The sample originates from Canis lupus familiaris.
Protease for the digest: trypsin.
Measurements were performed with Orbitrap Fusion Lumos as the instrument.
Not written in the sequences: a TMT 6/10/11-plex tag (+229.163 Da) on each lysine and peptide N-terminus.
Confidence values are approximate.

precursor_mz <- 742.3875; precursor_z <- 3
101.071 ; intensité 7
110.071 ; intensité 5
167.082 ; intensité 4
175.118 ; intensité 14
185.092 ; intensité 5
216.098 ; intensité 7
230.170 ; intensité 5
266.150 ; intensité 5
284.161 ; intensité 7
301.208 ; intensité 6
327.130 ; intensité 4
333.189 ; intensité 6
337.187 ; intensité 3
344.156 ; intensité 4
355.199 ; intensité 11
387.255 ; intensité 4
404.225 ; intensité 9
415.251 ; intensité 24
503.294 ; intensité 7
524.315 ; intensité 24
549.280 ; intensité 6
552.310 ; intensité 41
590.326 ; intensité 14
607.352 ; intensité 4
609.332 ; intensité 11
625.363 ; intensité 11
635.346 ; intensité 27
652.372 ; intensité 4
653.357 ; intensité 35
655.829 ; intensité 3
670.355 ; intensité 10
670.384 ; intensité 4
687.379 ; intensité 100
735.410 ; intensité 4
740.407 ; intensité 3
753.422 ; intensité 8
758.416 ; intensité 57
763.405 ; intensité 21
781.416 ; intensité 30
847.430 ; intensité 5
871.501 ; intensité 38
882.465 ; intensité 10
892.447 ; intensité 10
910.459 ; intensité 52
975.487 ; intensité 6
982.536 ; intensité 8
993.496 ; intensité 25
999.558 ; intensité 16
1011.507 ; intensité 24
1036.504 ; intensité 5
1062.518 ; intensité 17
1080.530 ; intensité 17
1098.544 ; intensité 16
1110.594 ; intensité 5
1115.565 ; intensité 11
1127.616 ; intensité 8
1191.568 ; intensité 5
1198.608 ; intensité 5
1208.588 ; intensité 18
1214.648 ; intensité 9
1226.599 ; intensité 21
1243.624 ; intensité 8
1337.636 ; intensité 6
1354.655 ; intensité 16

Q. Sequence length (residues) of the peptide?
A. Residues: 19.

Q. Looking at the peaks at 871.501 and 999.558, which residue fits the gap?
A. It works out to 128.057, which fits glutamine (Q) (residue mass 128.059).

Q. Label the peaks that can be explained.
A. 175.118 is y1 +R, 333.189 is y3 +SA, 404.225 is y4 +A, 503.294 is y5 +V, 590.326 is y6 +S, 687.379 is y7 +P, 758.416 is y8 +A, 871.501 is y9 +L, 999.558 is y10 +Q, 1127.616 is y11 +Q, 1214.648 is y12 +S, 301.208 is b1 +A, 415.251 is b2 +N, 552.310 is b3 +H, 653.357 is b4 +T, 781.416 is b5 +Q, 910.459 is b6 +E, 1011.507 is b7 +T, 1098.544 is b8 +S, 1226.599 is b9 +Q, 1354.655 is b10 +Q, 670.355 is y7-NH3, 740.407 is y8-H2O, 982.536 is y10-NH3, 1110.594 is y11-NH3, 635.346 is b4-H2O, 763.405 is b5-H2O, 892.447 is b6-H2O, 993.496 is b7-H2O, 1080.530 is b8-H2O, 1208.588 is b9-H2O, 1337.636 is b10-NH3, 387.255 is a2, 524.315 is a3, 625.363 is a4, 753.422 is a5, 882.465 is a6, 1198.608 is a9, 167.082 is internal-PS-H2O, 185.092 is internal-PS, 216.098 is internal-SQ, 266.150 is internal-PSV-H2O, 284.161 is internal-PSV, 344.156 is internal-SQQ, 355.199 is internal-APSV, 101.071 is immonium Q, 110.071 is immonium H, 230.170 is tag ion

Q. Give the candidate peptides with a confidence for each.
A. ANHTQETSQQLAPSVASAR (high, 99%)

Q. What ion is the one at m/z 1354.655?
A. The ion b10 accounts for m/z 1354.655: the first 10 residues (ANHTQETSQQ), charge 1+.

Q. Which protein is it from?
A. PDZ and LIM domain 5 (PDLIM5, A0A8P0SF54), residues 317 to 335.

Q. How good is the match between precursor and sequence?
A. The expected m/z is 742.3872, making the error +0.3 ppm.

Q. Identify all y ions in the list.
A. y1, y3, y4, y5, y6, y7, y8, y9, y10, y11 and y12.